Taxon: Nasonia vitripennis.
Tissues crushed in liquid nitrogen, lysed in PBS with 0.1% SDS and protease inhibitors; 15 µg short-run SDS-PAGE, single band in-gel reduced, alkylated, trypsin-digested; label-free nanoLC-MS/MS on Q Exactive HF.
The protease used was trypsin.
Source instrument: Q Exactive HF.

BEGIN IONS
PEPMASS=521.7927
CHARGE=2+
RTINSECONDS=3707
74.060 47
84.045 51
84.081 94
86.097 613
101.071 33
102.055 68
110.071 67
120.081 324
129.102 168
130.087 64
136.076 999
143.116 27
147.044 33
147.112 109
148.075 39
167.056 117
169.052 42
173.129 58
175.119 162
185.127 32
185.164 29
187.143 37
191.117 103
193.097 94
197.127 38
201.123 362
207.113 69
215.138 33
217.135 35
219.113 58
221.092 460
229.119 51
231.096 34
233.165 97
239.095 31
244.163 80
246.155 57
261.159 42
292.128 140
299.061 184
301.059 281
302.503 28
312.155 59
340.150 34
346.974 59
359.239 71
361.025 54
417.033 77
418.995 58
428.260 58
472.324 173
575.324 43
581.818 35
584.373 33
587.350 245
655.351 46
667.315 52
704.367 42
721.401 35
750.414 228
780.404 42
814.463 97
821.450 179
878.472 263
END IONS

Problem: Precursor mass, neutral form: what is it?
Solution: (m/z − 1.00728) × 2 = 1041.571 Da.

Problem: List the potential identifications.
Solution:
- DITELNLPK: confident, 98%

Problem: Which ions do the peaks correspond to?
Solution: [(86.10, "imm(L/I)"), (201.12, "a2"), (878.47, "b8-H2O"), (129.10, "y1-H2O"), (147.11, "y1"), (814.46, "y7"), (84.08, "imm(K-NH3)"), (244.16, "y2"), (102.06, "imm(E)"), (130.09, "y1-NH3"), (312.16, "b3-H2O"), (229.12, "b2"), (84.05, "imm(E-H2O)"), (74.06, "imm(T)"), (584.37, "y5")]

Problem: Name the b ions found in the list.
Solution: b2.

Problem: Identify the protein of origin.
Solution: E2 NEDD8-conjugating enzyme (A0A7M7T979), residues 35 to 43.

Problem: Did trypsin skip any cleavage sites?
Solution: Zero missed sites.

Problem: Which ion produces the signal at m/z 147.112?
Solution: m/z 147.112 is due to y1, that is, the last residue (K), charge 1+.